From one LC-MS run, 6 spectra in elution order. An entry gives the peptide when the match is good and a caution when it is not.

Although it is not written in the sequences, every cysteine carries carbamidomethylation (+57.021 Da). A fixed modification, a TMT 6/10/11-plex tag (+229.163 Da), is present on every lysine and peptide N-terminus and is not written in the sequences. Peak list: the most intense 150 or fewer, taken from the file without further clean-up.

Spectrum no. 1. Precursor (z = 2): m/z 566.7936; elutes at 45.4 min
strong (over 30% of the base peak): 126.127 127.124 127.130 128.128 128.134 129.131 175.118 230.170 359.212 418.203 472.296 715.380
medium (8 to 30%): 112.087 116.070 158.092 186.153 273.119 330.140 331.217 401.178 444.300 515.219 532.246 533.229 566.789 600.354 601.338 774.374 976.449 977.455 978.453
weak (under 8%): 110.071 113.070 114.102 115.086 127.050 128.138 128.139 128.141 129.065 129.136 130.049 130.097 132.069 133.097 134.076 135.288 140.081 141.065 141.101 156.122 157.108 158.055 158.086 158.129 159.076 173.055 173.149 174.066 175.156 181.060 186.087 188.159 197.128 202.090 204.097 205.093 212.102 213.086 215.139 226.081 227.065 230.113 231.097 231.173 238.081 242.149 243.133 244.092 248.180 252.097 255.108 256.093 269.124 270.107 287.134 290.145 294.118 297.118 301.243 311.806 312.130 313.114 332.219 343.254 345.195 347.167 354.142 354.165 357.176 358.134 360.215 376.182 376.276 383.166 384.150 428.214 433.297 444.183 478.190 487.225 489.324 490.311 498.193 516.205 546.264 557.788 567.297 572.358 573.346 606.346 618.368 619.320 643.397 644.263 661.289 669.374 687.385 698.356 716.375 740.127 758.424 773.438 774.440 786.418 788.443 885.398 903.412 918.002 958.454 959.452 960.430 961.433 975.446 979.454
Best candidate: ELQN(deam)AGDR (confident, 98%)
Error: +0.3 ppm; Cleavages seen: 7 of 7
Peak annotations:
  112.087 immonium R-NH3
  126.127 reporter ion
  127.124 reporter ion
  127.130 reporter ion
  128.128 reporter ion
  128.134 reporter ion
  128.138 reporter ion
  128.139 reporter ion
  128.141 reporter ion
  129.065 internal AG
  129.131 reporter ion
  129.136 reporter ion
  157.108 y1-H2O
  158.092 y1-NH3
  173.055 internal GD
  175.118 y1
  230.170 intact tag
  231.173 intact tag isotope
  242.149 internal LQ
  244.092 internal QN(deam)
  273.119 y2-NH3
  290.145 y2
  330.140 y3-NH3
  331.217 a1
  332.219 a1 isotope
  347.167 y3
  357.176 internal LQN(deam)
  359.212 b1
  360.215 b1 isotope
  401.178 y4-NH3
  418.203 y4
  428.214 internal LQN(deam)A
  444.300 a2
  472.296 b2
  515.219 y5-H2O
  516.205 y5-NH3
  533.229 y5
  557.788 prec-H2O++
  566.789 prec++
  572.358 a3
  600.354 b3
  644.263 y6-NH3
  661.289 y6
  687.385 a4
  698.356 b4-NH3
  715.380 b4
  758.424 a5
  774.374 y7
  786.418 b5

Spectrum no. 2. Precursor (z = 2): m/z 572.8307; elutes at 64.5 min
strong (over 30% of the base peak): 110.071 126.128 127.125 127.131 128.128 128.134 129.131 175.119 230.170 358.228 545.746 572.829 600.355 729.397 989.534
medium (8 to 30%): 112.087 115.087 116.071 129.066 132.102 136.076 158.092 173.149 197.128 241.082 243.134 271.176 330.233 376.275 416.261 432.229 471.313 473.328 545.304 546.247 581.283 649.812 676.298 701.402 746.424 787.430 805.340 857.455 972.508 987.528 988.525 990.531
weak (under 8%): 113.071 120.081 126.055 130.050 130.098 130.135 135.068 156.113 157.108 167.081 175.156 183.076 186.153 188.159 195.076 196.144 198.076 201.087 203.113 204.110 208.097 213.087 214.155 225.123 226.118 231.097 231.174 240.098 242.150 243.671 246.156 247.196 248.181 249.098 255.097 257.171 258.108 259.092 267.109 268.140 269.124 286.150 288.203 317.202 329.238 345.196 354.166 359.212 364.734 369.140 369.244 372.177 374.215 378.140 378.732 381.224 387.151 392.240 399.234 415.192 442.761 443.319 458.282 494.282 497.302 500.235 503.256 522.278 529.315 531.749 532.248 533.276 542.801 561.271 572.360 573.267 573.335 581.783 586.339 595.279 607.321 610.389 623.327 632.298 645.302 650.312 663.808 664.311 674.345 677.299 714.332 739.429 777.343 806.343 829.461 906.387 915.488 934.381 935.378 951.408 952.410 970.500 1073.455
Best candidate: QLEEQLR (probable, 85%)
Error: +1.5 ppm; Cleavages seen: 6 of 6
Peak annotations:
  112.087 immonium R-NH3
  126.128 reporter ion
  127.125 reporter ion
  127.131 reporter ion
  128.128 reporter ion
  128.134 reporter ion
  129.131 reporter ion
  130.135 reporter ion
  157.108 y1-H2O
  158.092 y1-NH3
  175.119 y1
  230.170 intact tag
  231.174 intact tag isotope
  271.176 y2-NH3
  288.203 y2
  330.233 a1
  354.166 internal LEE-H2O
  358.228 b1
  369.140 internal EEQ-H2O
  372.177 internal LEE
  387.151 internal EEQ
  399.234 y3-NH3
  416.261 y3
  443.319 a2
  471.313 b2
  500.235 internal LEEQ
  545.304 y4
  572.829 prec++
  573.335 prec++ isotope
  600.355 b3
  674.345 y5
  701.402 a4
  729.397 b4
  787.430 y6
  829.461 a5
  857.455 b5

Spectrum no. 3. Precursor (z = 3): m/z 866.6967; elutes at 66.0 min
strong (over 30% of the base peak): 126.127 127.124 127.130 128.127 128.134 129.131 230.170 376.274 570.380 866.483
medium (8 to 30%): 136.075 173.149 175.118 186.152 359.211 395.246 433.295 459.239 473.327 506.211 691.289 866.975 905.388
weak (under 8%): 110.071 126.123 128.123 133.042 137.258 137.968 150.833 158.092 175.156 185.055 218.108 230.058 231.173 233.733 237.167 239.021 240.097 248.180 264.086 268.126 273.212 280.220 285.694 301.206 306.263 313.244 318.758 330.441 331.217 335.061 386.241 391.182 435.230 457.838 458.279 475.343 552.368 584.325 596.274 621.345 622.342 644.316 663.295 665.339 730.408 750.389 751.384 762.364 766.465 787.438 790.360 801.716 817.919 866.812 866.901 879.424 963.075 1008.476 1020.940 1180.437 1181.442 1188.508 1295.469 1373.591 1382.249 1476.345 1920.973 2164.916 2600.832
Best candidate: CDGQ(deam)VDCDN(deam)GSDEQGCPPK (possible, 40%)
Peak annotations:
  126.123 reporter ion
  126.127 reporter ion
  127.124 reporter ion
  127.130 reporter ion
  128.123 reporter ion
  128.127 reporter ion
  128.134 reporter ion
  129.131 reporter ion
  133.042 immonium C(cam)
  230.170 intact tag
  231.173 intact tag isotope
  237.167 y2++
  285.694 y3++
  376.274 y1
  473.327 y2
  552.368 y3-H2O
  570.380 y3
  663.295 a4
  691.289 b4
  730.408 y4
  762.364 a5
  787.438 y5
  790.360 b5
  905.388 b6
  1180.437 b8
  1181.442 b8 isotope
  1295.469 b9

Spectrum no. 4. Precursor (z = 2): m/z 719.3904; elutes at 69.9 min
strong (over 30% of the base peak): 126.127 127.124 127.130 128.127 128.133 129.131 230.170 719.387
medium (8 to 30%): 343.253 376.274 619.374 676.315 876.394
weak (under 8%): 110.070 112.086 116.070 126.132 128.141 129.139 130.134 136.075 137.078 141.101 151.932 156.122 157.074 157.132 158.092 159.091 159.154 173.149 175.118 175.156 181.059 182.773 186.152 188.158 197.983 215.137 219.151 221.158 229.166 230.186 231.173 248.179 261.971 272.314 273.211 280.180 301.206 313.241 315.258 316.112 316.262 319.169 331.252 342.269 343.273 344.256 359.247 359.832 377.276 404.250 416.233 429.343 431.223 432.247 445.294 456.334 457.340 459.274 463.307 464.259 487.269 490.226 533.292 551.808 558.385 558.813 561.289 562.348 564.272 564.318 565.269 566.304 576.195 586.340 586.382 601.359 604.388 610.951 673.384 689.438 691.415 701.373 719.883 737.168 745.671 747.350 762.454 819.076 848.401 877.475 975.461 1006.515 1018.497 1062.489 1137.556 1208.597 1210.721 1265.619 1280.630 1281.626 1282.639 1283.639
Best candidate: AMQ(deam)DAEVSK (probable, 90%)
Error: +5.3 ppm; Cleavages seen: 8 of 8
Peak annotations:
  126.127 reporter ion
  126.132 reporter ion
  127.124 reporter ion
  127.130 reporter ion
  128.127 reporter ion
  128.133 reporter ion
  128.141 reporter ion
  129.131 reporter ion
  129.139 reporter ion
  130.134 reporter ion
  230.170 intact tag
  231.173 intact tag isotope
  273.211 a1
  301.206 b1
  316.112 internal Q(deam)DA
  359.247 y1-NH3
  376.274 y1
  377.276 y1 isotope
  404.250 a2
  432.247 b2
  445.294 y2-H2O
  463.307 y2
  533.292 a3
  561.289 b3
  676.315 b4
  691.415 y4
  719.387 prec++
  719.883 prec++ isotope
  747.350 b5
  762.454 y5
  848.401 a6
  876.394 b6
  877.475 y6
  975.461 b7
  1006.515 y7
  1062.489 b8
  1137.556 y8

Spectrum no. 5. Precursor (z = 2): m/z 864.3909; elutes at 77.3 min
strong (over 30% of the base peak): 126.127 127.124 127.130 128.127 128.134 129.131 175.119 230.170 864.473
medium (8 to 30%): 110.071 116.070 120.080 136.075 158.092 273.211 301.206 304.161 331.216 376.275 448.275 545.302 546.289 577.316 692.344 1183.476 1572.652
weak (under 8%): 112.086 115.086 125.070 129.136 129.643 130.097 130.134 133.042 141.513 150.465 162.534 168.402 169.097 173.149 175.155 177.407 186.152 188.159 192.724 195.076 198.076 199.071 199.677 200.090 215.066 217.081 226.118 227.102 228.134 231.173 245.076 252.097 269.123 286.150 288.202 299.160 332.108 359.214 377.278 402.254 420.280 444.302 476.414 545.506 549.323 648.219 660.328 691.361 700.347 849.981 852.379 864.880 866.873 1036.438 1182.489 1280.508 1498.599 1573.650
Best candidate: AFEN(deam)CSEDLQER (confident, 99%)
Error: +0.1 ppm; Cleavages seen: 9 of 11
Peak annotations:
  112.086 immonium R-NH3
  120.080 immonium F
  126.127 reporter ion
  127.124 reporter ion
  127.130 reporter ion
  128.127 reporter ion
  128.134 reporter ion
  129.131 reporter ion
  129.136 reporter ion
  130.134 reporter ion
  133.042 immonium C(cam)
  158.092 y1-NH3
  175.119 y1
  230.170 intact tag
  231.173 intact tag isotope
  273.211 a1
  286.150 y2-H2O
  301.206 b1
  304.161 y2
  332.108 internal SED
  420.280 a2
  448.275 b2
  545.302 y4
  549.323 a3
  577.316 b3
  660.328 y5
  692.344 b4
  852.379 b5
  1036.438 y8
  1183.476 b8
  1280.508 y10

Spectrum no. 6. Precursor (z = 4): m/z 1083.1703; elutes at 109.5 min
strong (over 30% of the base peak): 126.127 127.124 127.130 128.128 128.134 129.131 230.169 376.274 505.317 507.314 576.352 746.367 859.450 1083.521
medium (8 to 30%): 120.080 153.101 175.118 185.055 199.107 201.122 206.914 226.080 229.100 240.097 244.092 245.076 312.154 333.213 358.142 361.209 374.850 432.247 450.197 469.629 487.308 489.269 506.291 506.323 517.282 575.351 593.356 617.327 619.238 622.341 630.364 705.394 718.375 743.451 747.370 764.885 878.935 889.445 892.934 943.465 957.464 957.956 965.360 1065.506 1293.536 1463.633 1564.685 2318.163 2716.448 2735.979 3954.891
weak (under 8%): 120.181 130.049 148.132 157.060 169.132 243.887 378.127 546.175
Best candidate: MAGQEIPEEGREVEEFS(ph)EDDDEDDS(ph)DDS(ph)EAEK (probable, 85%)
Error: +4.6 ppm; Cleavages seen: 12 of 31
Peak annotations:
  120.080 immonium F
  126.127 reporter ion
  127.124 reporter ion
  127.130 reporter ion
  128.128 reporter ion
  128.134 reporter ion
  129.131 reporter ion
  230.169 intact tag
  245.076 internal ED
  333.213 a1
  361.209 b1
  376.274 y1
  432.247 b2
  487.308 y2-H2O
  489.269 b3
  505.317 y2
  506.323 y2 isotope
  576.352 y3
  617.327 b4
  705.394 y4
  718.375 a5
  746.367 b5
  747.370 b5 isotope
  859.450 b6
  889.445 y6-H3PO4
  892.934 b14++
  957.464 b15++
  1065.506 b17-H3PO4++

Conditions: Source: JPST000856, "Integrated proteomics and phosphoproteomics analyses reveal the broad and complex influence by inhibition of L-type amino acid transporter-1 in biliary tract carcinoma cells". Derived from Homo sapiens. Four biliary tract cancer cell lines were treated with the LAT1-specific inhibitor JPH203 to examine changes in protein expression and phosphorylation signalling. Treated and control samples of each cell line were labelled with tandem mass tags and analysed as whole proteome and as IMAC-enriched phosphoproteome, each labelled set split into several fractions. Conditions of this sample: strain: HuCCT1; material: biliary tract cancer cells; extract: whole proteome. Proteolytic enzyme: trypsin. Spectrometer: Q Exactive.